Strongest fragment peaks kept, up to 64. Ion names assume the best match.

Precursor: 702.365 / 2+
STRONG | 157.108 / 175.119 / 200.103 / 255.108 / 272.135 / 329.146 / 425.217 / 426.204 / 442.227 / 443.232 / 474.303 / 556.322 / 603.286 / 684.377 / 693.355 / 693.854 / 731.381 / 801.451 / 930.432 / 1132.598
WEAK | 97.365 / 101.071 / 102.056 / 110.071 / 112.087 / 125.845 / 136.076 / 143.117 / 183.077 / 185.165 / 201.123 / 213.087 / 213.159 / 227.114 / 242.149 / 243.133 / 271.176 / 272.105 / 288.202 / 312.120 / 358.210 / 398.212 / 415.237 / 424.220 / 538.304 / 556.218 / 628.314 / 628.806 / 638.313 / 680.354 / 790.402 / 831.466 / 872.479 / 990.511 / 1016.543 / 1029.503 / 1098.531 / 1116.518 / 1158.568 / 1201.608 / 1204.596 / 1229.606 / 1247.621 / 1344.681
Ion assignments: y1 (175.12); y2 (288.20); y4 (474.30); y7 (801.45); y8 (872.48); y10 (1132.60); y11 (1247.62); b2 (272.14); b5 (603.29); b8 (930.43); b9 (1029.50); b10 (1116.52); b11 (1229.61); y1-H2O (157.11); y2-NH3 (271.18); y3-NH3 (358.21); b2-NH3 (255.11); b10-H2O (1098.53); precursor-H2O^2 (693.36); precursor-NH3^2 (693.85); SI internal (201.12); DP internal (213.09); imm E (102.06); imm R-NH3 (112.09); imm Y (136.08)
Proposed peptides:
- RDPYAPTEVSIR [99%]
Modified residues: none
Matched intensity: 62%
Bond coverage: 8 of 11
Order not fixed by the main ion series: P3-Y4, P6-E8

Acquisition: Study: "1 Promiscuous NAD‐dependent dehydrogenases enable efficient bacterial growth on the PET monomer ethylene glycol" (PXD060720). Organism: Paracoccus denitrificans SD1. The study asks which enzymes let Paracoccus denitrificans grow on the PET monomer ethylene glycol. Label-free whole-cell proteomics compared cells grown on ethylene glycol with cells grown on glyoxylate, and also profiled laboratory-evolved strains grown on ethylene glycol. Cell pellets lysed in detergent with heat and sonication, reduced (TCEP), alkylated (iodoacetamide), SP3 cleanup and tryptic digest, C18 desalting; nanoLC C18 reversed-phase, Orbitrap, data-independent acquisition. Recorded for this sample: material: cells. Cleaved with trypsin. Acquisition details: instrument Orbitrap Exploris 480, fragmentation HCD.